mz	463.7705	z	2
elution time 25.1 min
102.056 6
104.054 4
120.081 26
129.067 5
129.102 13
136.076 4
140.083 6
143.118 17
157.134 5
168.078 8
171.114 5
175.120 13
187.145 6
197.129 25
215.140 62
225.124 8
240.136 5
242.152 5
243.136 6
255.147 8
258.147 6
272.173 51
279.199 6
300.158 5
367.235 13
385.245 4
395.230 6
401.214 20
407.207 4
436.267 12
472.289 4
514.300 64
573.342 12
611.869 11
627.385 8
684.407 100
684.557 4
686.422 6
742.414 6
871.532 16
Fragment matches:
102.056 a1
143.118 int(IG-28)
171.114 int(IG)
175.120 y1
215.140 a2
225.124 b2-18
243.136 b2
255.147 y2-17
272.173 y2
300.158 b3
395.230 b4-18
401.214 y3
514.300 y4
627.385 y5
684.407 y6
Ranked matches:
#1 EIGLLEPR [99%]
Formula: C41H71N11O13; Precursor error: +3.4 ppm; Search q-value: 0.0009; Protein match: Aspartate ammonia-lyase (SAMN02745219_01262, A0A1M6ENG9); Protein positions: 71-78; Observed mass: 925.526 Da

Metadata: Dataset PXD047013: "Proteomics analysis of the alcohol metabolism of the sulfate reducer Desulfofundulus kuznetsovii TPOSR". The origin of the sample is Desulfofundulus sp. TPOSR. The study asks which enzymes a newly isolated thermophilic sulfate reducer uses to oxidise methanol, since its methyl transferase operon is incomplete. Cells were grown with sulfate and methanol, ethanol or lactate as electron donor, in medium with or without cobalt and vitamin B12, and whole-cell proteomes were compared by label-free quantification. Conditions of this sample: strain: TPOSR (DSM 110707); genome: GCF_011393055.1; material: cells; treatment: lactate (20 mM) as electron donor; time: mid-exponential phase. The digest was prepared with trypsin. The measurements used Orbitrap Exploris 480 as the mass spectrometer and HCD for fragmentation.